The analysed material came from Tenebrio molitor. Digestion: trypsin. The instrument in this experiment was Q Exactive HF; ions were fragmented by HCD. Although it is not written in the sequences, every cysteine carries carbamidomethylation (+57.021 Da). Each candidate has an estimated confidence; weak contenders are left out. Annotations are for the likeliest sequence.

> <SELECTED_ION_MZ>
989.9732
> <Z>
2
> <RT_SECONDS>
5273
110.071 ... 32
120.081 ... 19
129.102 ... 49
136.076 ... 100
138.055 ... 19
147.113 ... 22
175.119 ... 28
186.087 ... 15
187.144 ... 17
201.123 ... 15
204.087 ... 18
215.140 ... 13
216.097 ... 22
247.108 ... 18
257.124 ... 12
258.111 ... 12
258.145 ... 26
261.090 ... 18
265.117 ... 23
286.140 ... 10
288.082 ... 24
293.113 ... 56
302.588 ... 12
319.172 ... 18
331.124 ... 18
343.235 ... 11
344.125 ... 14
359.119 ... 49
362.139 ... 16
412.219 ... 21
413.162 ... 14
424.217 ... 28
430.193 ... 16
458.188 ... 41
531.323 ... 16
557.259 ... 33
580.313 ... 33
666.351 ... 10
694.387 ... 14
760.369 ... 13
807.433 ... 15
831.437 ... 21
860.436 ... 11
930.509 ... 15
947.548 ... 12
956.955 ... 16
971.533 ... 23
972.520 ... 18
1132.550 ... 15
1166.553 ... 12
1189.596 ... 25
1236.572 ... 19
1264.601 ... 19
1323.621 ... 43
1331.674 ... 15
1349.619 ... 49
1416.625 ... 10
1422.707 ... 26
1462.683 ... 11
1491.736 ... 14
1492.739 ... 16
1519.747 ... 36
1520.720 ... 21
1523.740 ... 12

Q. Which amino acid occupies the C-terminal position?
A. That is lysine (K).

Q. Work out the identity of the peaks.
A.
- 147.113: y1 +K
- 424.217: y4 +GGY
- 580.313: y6 +GV
- 807.433: y8 +NI
- 1236.572: y12
- 1323.621: y13 +S
- 1422.707: y14 +V
- 288.082: b3 +DGD
- 359.119: b4 +A
- 458.188: b5 +V
- 557.259: b6 +V
- 129.102: y1-H2O
- 331.124: a4
- 430.193: a5
- 258.145: int VSA
- 286.140: int DAV
- 136.076: immonium Y

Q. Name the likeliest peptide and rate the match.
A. DGDAVVVSAENDNIGVGGYK
Probability correct: 99%

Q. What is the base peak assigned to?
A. For m/z 136.076, the assignment is immonium Y: the immonium ion of tyrosine.

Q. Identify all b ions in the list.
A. b3, b4, b5 and b6.